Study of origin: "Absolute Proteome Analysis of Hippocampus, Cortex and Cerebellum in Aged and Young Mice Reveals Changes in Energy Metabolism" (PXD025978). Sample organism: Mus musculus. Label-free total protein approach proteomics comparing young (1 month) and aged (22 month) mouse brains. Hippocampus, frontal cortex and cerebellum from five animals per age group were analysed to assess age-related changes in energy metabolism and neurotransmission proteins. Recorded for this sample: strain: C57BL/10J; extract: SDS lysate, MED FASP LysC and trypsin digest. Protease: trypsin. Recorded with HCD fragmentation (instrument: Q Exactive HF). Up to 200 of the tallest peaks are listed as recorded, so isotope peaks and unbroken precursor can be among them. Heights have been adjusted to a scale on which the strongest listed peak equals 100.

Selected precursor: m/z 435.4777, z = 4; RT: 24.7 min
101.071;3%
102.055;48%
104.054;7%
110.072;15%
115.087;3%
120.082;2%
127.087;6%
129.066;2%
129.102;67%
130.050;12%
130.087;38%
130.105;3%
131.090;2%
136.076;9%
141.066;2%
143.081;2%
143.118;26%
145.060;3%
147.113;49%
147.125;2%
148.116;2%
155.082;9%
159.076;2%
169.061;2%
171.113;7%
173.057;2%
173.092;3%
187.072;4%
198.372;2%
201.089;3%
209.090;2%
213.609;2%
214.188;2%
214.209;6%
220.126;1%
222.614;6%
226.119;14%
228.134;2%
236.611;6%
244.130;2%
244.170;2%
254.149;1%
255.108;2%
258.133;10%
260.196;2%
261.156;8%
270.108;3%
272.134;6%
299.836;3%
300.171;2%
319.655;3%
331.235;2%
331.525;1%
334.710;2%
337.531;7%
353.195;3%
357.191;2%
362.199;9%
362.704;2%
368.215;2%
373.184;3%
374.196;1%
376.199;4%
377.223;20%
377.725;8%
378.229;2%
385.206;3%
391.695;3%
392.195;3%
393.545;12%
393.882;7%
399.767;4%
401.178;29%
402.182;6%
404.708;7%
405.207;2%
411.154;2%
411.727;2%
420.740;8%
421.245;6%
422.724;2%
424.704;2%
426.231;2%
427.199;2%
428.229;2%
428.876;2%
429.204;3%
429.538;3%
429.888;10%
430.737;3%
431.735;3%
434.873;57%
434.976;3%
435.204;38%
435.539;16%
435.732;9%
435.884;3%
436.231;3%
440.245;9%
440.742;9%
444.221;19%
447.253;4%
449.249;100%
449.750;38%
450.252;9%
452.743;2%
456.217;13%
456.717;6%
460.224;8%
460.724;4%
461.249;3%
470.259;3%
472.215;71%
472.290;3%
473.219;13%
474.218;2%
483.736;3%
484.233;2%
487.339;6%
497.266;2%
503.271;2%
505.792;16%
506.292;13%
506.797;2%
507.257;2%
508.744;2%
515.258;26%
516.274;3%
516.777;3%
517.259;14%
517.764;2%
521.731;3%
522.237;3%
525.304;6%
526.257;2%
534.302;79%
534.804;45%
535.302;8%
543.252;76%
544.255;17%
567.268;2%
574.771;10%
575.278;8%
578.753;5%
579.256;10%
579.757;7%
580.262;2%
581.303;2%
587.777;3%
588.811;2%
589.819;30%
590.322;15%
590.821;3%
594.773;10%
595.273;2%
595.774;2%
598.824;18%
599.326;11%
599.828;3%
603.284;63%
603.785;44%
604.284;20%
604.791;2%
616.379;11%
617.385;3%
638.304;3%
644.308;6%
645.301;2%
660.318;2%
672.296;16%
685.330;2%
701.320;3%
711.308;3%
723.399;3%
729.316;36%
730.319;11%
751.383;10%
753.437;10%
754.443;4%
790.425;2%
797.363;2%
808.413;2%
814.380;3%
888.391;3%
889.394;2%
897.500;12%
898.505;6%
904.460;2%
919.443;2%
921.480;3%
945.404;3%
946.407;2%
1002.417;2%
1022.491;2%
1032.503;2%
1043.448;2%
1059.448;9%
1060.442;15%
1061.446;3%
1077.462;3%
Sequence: DREAAEGLGSHERAIK
Confidence: confident, 99%
Chemical formula: C71H119N25O26
Calculated monoisotopic mass: 1737.8758 Da
Precursor mass error: +3.4 ppm
Share of listed intensity explained: 61%
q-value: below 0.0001
Protein match: Calpain-2 catalytic subunit (Capn2, O08529)
Location: 11-26
Order not shown by the fragments: D1-R2
Ions assigned: 102.055 [imm. E]; 110.072 [imm. H]; 115.087 [int(AA-CO)]; 129.102 [y1-H2O]; 130.087 [y1-NH3]; 130.105 [y1-H2O iso1]; 131.090 [y1-NH3 iso1]; 143.081 [int(AA)]; 143.118 [int(GL-CO)]; 145.060 [int(GS)]; 147.113 [y1]; 148.116 [y1 iso1]; 159.076 [int(EG-CO)]; 169.061 [int(EG-H2O)]; 171.113 [int(GL)]; 173.092 [int(EA-CO)]; 187.072 [int(EG)]; 201.089 [int(EA)]; 228.134 [int(GLG)]; 236.611 [b4 2+]; 244.170 [y4 2+]; 255.108 [b2-NH3]; 260.196 [y2]; 272.134 [b2]; 299.836 [y8 3+]; 300.171 [y8 3+ iso1]; 331.235 [y3]; 337.531 [y9 3+]; 357.191 [int(REA)]; 368.215 [y6-H2O 2+]; 373.184 [a3]; 377.223 [y6 2+]; 377.725 [y6 2+ iso1]; 378.229 [y6 2+ iso2]; 401.178 [b3]; 402.182 [b3 iso1]; 420.740 [y7 2+]; 421.245 [y7 2+ iso1]; 428.229 [int(REAA)]; 440.245 [y8-H2O 2+]; 440.742 [y8-H2O 2+ iso1]; 444.221 [a4]; 449.249 [y8 2+]; 449.750 [y8 2+ iso1]; 450.252 [y8 2+ iso2]; 472.215 [b4]; 473.219 [b4 iso1]; 474.218 [b4 iso2]; 487.339 [y4]; 505.792 [y9 2+]; 506.292 [y9 2+ iso1]; 506.797 [y9 2+ iso2]; 515.258 [a5]; 534.302 [y10 2+]; 534.804 [y10 2+ iso1]; 535.302 [y10 2+ iso2]; 543.252 [b5]; 544.255 [b5 iso1]; 589.819 [y11-H2O 2+]; 590.322 [y11-H2O 2+ iso1]; 590.821 [y11-H2O 2+ iso2]; 598.824 [y11 2+]; 599.326 [y11 2+ iso1]; 599.828 [y11 2+ iso2]; 616.379 [y5]; 617.385 [y5 iso1]; 672.296 [b6]; 701.320 [a7]; 711.308 [b7-H2O]; 729.316 [b7]; 730.319 [b7 iso1]; 753.437 [y6]; 754.443 [y6 iso1]; 897.500 [y8]; 898.505 [y8 iso1]